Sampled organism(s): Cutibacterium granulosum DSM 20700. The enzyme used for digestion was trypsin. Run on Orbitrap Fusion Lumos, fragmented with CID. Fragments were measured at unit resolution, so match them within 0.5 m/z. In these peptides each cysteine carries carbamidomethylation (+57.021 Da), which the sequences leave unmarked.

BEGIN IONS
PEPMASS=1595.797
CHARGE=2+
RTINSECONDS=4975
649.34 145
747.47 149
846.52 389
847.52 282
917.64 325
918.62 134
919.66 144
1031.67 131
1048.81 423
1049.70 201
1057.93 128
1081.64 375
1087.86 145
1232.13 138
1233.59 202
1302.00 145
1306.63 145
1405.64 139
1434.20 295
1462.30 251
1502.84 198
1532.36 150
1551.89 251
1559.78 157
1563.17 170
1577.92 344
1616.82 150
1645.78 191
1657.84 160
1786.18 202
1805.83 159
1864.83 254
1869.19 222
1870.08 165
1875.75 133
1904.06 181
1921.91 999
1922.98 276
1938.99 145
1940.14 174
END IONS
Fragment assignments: 1233.59 is y11 | 1405.64 is y13 | 1559.78 is y15-18 | 1577.92 is y15 | 1864.83 is y18 | 1921.91 is y19 | 1922.98 is y19 iso1
Possible peptides: {"LVIAYEPIWAIGTGETATADDAQEVCGAIR": "uncertain, 60%"}